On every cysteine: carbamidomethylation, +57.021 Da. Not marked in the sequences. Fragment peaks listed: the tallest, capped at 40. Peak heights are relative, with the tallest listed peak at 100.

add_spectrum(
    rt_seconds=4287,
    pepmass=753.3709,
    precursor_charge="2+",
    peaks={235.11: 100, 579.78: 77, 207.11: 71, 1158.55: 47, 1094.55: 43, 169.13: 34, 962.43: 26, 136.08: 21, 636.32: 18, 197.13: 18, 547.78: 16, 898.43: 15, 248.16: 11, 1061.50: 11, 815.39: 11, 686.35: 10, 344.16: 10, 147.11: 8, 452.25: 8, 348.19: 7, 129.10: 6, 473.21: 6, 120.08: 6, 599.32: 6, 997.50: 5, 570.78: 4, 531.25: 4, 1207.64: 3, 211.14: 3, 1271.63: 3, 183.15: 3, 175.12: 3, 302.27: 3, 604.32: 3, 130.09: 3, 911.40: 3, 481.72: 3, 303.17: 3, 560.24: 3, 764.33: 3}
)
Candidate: AYLPVM[+15.9949]ESFGFTK
Confidence in the match: 0.99
Mods: oxidation on M6
Chemical formula: C71H104N14O20S
Calculated mass: 1504.7272 Da
Precursor mass error: +0.0 ppm
Bonds covered: 10 of 12
Protein: EF2, translation elongation factor 2 (EF2, D7FZQ6)
Location: 809-821
Species: Ectocarpus siliculosus
Measured neutral mass: 1504.727 Da
Order not shown by the fragments: A1-Y2, G10-F11
Marked peaks: 120.08 immonium F | 129.10 y1-H2O | 130.09 y1-NH3 | 136.08 immonium Y | 147.11 y1 | 169.13 int. PV-CO | 183.15 int. LP-CO | 197.13 int. PV | 207.11 a2 | 211.14 int. LP | 235.11 b2 | 248.16 y2 | 344.16 int. PVM[+15.9949] | 348.19 b3 | 452.25 y4 | 473.21 y8-NH3++ | 481.72 y8++ | 531.25 y9++ | 547.78 y10-CH4SO++ | 560.24 int. PVM[+15.9949]ES | 570.78 y10-H2O++ | 579.78 y10++ | 599.32 y5 | 604.32 y11-CH4SO++ | 636.32 y11++ | 686.35 y6 | 815.39 y7 | 898.43 y8-CH4SO | 962.43 y8 | 997.50 y9-CH4SO | 1061.50 y9 | 1094.55 y10-CH4SO | 1158.55 y10 | 1207.64 y11-CH4SO | 1271.63 y11

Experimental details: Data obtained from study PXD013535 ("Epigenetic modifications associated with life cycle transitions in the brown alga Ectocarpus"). organism=Ectocarpus siliculosus. The sample: strain: Ec32; material: histones from isolated nuclei; extract: acid-extracted histones, SDS-PAGE gel band, protease digest. The enzyme used for digestion was trypsin. Instrument and fragmentation method: Q Exactive HF-X, HCD.